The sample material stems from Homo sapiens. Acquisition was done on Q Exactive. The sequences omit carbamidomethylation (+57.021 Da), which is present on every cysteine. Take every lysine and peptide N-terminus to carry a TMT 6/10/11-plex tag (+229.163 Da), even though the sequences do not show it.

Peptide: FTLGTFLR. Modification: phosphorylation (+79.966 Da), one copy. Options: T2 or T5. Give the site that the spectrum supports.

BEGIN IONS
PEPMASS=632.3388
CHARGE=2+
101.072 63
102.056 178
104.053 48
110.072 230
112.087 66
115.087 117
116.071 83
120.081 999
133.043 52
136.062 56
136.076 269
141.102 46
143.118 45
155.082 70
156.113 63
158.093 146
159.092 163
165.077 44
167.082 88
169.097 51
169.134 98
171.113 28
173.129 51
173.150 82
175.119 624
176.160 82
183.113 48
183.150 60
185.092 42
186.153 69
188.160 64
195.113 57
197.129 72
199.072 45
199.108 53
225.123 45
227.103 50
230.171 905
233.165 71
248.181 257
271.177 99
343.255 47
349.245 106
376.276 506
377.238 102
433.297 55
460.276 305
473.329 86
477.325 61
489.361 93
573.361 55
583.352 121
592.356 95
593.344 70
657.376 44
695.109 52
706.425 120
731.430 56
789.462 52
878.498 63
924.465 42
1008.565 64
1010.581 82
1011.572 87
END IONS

Placement on T2 fits y(5) at 593.344 and y(6) at 706.425; placement on T5 does not. Result: site T2, FT(ph)LGTFLR.

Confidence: 0.99
Fragment ions:
imm(R-NH3)	112.087
imm(F)	120.081
y(1)-NH3	158.093
y(1)	175.119
whole tag	230.171
y(2)-NH3	271.177
a(1)	349.245
b(1)	377.238
b(2)-H3PO4	460.276
b(3)-H3PO4	573.361
prec-H3PO4++	583.352
y(5)	593.344
y(6)	706.425
b(5)-H3PO4	731.430
y(7)-H3PO4	789.462
b(6)-H3PO4	878.498